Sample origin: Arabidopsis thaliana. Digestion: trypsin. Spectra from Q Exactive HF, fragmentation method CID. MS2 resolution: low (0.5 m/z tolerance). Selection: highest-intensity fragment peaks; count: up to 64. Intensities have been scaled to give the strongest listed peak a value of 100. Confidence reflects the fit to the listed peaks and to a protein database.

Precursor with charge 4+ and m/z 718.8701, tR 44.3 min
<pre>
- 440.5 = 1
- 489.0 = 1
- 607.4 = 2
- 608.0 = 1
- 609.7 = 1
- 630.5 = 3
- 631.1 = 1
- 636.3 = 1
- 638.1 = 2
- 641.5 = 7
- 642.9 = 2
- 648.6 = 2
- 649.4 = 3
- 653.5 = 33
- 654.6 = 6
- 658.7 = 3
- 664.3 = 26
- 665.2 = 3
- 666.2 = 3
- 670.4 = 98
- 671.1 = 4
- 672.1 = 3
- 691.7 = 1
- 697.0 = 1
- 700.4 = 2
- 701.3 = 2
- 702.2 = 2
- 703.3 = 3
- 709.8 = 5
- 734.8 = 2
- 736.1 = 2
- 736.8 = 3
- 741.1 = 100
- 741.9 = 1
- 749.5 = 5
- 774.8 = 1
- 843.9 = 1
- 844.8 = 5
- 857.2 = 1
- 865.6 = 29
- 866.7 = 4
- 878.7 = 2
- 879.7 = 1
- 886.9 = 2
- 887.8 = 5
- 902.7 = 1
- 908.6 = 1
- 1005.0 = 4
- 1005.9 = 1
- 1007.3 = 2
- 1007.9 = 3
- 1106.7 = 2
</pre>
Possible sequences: {"NVKPVDPDPHGQKLIQVEEPM[Oxidation]AEASK": "almost certain"}
Molecular formula: C124H202N34O42S | Calculated monoisotopic mass: 2871.4437 Da | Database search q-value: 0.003 | Neutral mass: 2871.451 Da
Fragment annotation:
* 653.5 = b6
* 654.6 = b6 M+1
* 664.3 = y18-H2O 3+
* 670.4 = y18 3+
* 741.1 = y20 3+
* 749.5 = y7
* 865.6 = b8
* 866.7 = b8 M+1
* 887.8 = y16 2+